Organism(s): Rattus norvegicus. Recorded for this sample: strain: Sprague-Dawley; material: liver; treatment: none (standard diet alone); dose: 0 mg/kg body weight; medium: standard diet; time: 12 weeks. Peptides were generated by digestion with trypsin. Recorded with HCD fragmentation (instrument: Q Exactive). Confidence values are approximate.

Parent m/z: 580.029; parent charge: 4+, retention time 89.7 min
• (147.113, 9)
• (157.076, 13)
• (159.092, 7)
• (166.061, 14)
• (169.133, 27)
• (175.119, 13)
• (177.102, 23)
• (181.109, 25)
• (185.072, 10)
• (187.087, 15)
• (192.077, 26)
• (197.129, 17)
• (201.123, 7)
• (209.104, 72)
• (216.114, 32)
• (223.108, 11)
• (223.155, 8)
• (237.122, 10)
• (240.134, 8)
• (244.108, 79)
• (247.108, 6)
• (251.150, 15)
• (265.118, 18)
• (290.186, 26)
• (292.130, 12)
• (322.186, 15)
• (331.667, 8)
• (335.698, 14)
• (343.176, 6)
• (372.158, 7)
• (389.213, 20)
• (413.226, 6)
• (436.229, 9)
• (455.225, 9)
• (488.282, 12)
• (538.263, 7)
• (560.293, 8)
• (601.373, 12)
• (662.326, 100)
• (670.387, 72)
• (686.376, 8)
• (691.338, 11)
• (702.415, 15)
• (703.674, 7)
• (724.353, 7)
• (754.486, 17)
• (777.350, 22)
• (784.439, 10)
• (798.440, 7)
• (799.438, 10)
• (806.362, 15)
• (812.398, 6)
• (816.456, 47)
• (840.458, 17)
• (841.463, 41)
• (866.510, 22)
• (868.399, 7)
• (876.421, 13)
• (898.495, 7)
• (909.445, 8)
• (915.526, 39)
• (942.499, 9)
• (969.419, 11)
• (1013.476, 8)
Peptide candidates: {"AHLSELHC(cam)DKLHVDPENFR": 0.90}
Modifications: carbamidomethylation on C8
Explained intensity: 25%
Neutral mass: 2316.087 Da
Specificity: one end was not made by the enzyme
Residues whose order the peaks leave open: A1-H2, S4-E5, L6-L11, P15-E16, N17-F18
What each peak is: 175.119 -> y1, 436.229 -> y3, 662.326 -> y5, 331.667 -> y5²⁺, 777.350 -> y6, 876.421 -> y7, 1013.476 -> y8, 703.674 -> y17³⁺, 209.104 -> b2, 322.186 -> b3, 538.263 -> b5, 181.109 -> a2